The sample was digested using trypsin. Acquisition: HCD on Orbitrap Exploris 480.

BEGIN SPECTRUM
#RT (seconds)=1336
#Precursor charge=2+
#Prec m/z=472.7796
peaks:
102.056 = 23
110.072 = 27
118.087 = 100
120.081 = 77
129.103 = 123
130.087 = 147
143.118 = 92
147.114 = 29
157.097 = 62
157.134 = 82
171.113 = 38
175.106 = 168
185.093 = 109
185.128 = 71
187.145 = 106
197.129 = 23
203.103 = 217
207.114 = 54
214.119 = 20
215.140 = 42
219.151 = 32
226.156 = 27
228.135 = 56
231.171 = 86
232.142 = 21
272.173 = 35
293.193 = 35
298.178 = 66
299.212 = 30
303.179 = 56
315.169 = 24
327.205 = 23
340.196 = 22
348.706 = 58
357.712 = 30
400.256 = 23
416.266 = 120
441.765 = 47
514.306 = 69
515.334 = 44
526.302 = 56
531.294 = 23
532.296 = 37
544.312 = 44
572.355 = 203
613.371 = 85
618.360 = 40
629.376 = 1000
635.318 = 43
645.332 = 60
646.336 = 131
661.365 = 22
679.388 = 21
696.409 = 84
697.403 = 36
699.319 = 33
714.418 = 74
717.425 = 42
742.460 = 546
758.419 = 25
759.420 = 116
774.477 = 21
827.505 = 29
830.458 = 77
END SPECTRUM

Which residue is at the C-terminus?
Arginine, i.e. R.

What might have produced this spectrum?
TTIGGVLAGR (near certain, 99%)

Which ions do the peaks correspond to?
* 129.103 = int. GV-28
* 143.118 = int. IG-28
* 157.097 = int. GV
* 157.134 = int. LA-28
* 171.113 = int. IG
* 175.106 = a2
* 185.093 = b2-18
* 185.128 = int. LA
* 187.145 = int. TI-28
* 197.129 = int. TI-18
* 203.103 = b2
* 214.119 = int. GGV
* 215.140 = int. TI
* 228.135 = int. IGG
* 232.142 = y2
* 298.178 = b3-18
* 303.179 = y3
* 327.205 = int. IGGV
* 416.266 = y4
* 515.334 = y5
* 572.355 = y6
* 629.376 = y7
* 742.460 = y8

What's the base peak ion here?
Peak m/z 629.376 -> y7: the last 7 residues (GGVLAGR), charge 1+.

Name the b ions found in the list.
b2.

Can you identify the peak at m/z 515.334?
m/z: 515.334 | Ion: y5 | Description: the last 5 residues (VLAGR), charge 1+

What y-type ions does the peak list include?
y2, y3, y4, y5, y6, y7 and y8.